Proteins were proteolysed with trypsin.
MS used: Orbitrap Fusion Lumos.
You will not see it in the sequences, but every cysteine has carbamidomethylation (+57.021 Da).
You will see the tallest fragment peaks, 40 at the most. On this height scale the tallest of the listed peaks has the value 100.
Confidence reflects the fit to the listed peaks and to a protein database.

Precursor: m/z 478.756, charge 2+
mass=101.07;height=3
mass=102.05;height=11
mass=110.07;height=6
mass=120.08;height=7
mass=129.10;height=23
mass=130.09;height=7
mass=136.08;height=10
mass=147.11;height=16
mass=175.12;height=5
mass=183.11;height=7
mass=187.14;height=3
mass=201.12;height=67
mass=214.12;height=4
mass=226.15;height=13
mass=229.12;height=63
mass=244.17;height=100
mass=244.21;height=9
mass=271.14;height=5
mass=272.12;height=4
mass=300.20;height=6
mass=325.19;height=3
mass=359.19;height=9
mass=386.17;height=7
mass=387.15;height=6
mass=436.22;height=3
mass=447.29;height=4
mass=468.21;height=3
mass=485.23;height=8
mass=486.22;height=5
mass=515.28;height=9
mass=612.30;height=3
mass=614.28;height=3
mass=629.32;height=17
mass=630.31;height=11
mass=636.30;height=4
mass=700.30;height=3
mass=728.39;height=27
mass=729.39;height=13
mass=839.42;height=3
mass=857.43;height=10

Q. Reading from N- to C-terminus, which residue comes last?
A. Lysine, K.

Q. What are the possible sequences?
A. VEVNGVDPK (0.99)

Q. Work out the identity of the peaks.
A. 102.05 [E immonium], 129.10 [y1-H2O+], 130.09 [y1-NH3+], 147.11 [y1+], 201.12 [a2+], 214.12 [internal VN], 226.15 [y2-H2O+], 229.12 [b2+], 244.17 [y2+], 271.14 [internal VNG], 272.12 [internal GVD], 359.19 [y3+], 386.17 [internal NGVD], 515.28 [y5+], 612.30 [y6-NH3+], 629.32 [y6+], 728.39 [y7+], 839.42 [y8-H2O+], 857.43 [y8+]

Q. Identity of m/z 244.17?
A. It is y2+ at m/z 244.17: the last 2 residues (PK), charge 1+.

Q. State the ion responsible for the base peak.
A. What appears at m/z 244.17 is y2+, namely the last 2 residues (PK), charge 1+.

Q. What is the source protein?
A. Uncharacterized protein (EHI_178470, C4LUR3), residues 779 to 787.

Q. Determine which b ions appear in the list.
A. b2.